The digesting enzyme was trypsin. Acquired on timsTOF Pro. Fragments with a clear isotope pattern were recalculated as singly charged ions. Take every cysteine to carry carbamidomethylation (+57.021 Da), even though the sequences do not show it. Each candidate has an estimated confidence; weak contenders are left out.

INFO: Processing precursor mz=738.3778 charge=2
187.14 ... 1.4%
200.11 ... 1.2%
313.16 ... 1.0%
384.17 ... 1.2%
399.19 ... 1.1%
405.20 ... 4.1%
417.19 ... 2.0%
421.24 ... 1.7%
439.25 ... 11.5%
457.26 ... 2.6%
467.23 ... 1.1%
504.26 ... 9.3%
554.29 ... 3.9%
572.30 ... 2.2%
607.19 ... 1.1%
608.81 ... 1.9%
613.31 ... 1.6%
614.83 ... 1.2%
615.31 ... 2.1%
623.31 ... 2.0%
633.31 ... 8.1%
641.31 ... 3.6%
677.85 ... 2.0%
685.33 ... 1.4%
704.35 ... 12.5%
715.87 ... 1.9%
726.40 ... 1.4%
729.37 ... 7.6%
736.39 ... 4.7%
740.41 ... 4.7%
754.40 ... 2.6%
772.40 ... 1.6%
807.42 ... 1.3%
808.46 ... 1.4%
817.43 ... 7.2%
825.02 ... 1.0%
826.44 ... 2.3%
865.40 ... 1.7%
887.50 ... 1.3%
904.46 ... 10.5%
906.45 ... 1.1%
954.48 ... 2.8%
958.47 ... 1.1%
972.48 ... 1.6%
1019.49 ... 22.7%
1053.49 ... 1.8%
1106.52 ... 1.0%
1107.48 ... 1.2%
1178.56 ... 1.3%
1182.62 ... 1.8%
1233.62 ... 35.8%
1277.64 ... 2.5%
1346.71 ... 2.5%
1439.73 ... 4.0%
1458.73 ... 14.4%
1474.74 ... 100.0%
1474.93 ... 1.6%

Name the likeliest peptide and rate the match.
EIK(+86.04)DSLAEVEEK
Assignment confidence: 90%

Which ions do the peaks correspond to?
- 405.20: y3
- 504.26: y4
- 633.31: y5
- 704.35: y6
- 817.43: y7
- 904.46: y8
- 1019.49: y9
- 1233.62: y10
- 1346.71: y11
- 457.26: b3
- 572.30: b4
- 772.40: b6
- 972.48: b8
- 615.31: y5-H2O
- 608.81: y10-NH3++
- 439.25: b3-H2O
- 554.29: b4-H2O
- 641.31: b5-H2O
- 754.40: b6-H2O
- 954.48: b8-H2O
- 729.37: p-H2O++

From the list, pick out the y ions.
y3, y4, y5, y6, y7, y8, y9, y10 and y11.